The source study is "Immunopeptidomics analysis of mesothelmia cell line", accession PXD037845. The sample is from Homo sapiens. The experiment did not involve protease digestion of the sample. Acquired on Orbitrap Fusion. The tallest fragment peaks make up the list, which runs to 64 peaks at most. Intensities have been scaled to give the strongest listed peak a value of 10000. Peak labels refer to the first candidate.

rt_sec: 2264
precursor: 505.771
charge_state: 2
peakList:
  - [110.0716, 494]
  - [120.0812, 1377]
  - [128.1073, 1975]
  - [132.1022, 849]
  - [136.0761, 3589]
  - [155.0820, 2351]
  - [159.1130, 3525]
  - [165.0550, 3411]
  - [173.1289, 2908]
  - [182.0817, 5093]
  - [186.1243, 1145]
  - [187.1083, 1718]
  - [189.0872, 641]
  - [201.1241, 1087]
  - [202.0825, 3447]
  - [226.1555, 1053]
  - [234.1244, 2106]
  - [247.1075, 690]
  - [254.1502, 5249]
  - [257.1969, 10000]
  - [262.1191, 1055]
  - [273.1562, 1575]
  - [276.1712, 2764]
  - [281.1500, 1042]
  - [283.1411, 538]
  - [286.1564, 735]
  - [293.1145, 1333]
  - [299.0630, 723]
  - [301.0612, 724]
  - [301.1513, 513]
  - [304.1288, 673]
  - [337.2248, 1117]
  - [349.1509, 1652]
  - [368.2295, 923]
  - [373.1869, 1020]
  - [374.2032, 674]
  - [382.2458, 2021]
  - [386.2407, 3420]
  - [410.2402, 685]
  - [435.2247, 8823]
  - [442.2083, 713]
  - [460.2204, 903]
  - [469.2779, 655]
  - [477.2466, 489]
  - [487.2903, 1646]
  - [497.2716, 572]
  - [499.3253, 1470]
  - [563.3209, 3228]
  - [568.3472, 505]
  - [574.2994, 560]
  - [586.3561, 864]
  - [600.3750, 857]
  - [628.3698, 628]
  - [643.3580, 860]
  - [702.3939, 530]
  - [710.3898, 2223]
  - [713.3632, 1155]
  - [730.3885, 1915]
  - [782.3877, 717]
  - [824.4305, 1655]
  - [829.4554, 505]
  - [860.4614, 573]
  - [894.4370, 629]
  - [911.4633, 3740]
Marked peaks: 182.0817 is y1 +Y, 281.1500 is y2 +V, 435.2247 is y4 +PG, 563.3209 is y5 +K, 710.3898 is y6 +F, 824.4305 is y7 +N, 911.4633 is y8 +S, 187.1083 is b2 +VS, 301.1513 is b3 +N, 730.3885 is b7, 829.4554 is b8 +V, 894.4370 is y8-NH3, 283.1411 is b3-H2O, 713.3632 is b7-NH3, 159.1130 is a2, 273.1562 is a3, 702.3939 is a7, 254.1502 is internal PGV, 349.1509 is internal SNF, 382.2458 is internal KPGV, 477.2466 is internal SNFK, 120.0812 is imm F, 136.0761 is imm Y
Ranked matches:
#1 VSNFKPGVY (firm, 99%)
Modifications: none
Molecular formula: C48H71N11O13
Cleavages seen: 7 of 8
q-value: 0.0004
Precursor neutral mass: 1009.527 Da
Order not fixed by the main ion series: P6-G7